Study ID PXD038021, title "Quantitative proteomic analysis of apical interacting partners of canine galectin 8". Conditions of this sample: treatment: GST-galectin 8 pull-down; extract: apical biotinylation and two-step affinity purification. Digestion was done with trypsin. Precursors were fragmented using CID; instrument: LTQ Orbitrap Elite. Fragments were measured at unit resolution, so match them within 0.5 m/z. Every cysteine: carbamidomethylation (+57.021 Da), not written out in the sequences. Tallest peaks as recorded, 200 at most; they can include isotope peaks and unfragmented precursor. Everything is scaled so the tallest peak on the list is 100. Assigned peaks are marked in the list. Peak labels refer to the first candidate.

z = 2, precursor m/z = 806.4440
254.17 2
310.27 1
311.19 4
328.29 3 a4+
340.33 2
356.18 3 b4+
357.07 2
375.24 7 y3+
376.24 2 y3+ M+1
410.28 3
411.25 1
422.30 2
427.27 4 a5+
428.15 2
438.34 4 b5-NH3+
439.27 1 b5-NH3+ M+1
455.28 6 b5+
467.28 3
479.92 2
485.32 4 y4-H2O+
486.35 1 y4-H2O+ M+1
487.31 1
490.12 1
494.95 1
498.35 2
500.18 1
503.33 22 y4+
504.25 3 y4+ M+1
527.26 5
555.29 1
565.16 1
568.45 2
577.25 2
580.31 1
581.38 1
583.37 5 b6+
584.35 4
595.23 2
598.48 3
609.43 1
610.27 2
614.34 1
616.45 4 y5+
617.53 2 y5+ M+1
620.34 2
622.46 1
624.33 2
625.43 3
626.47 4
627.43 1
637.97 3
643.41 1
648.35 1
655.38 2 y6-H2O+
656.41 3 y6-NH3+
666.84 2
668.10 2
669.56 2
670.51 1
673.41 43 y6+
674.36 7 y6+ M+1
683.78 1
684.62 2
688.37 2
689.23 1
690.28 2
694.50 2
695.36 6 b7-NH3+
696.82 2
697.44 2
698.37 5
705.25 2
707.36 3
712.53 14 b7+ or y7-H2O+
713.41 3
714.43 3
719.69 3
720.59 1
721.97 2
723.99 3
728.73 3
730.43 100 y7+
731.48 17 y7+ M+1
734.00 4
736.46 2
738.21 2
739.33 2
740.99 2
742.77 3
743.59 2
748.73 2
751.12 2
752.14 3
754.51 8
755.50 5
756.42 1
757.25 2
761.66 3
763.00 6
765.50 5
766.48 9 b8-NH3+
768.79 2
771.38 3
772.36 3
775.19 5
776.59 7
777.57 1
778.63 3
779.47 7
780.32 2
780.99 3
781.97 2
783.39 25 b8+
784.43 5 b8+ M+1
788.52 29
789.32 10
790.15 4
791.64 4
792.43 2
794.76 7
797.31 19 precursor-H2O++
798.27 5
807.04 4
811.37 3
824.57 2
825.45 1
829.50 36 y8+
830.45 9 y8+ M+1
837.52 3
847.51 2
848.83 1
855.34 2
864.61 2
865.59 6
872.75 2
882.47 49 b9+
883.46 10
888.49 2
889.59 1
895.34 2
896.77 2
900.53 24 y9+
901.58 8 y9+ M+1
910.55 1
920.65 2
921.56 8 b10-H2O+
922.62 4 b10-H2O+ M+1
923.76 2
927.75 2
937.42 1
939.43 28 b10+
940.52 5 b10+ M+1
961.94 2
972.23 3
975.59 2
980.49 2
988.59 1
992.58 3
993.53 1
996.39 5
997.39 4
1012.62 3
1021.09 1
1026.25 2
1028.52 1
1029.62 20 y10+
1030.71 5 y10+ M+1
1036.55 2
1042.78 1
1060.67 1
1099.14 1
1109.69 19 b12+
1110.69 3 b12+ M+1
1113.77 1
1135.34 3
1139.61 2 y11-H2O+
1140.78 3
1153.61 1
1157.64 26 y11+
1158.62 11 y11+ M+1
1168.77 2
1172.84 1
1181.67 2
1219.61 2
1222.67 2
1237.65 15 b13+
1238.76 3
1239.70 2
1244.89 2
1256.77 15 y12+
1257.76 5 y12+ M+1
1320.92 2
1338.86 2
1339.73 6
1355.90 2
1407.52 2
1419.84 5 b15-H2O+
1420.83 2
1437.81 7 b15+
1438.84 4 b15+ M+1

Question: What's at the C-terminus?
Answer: Arginine [R].

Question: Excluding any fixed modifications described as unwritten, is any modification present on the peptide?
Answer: Modifications to report: none.

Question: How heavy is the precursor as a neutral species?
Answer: It comes to 1610.873 Da, via (m/z − 1.00728) × 2.

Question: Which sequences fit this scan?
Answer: AGQVVQEAVGGLQTVR - firm, 99%

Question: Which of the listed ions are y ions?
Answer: y3, y4, y5, y6, y7, y8, y9, y10, y11 and y12.

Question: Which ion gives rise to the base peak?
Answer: The ion y7+ gives the peak at m/z 730.43; it corresponds to the last 7 residues (GGLQTVR), charge 1+.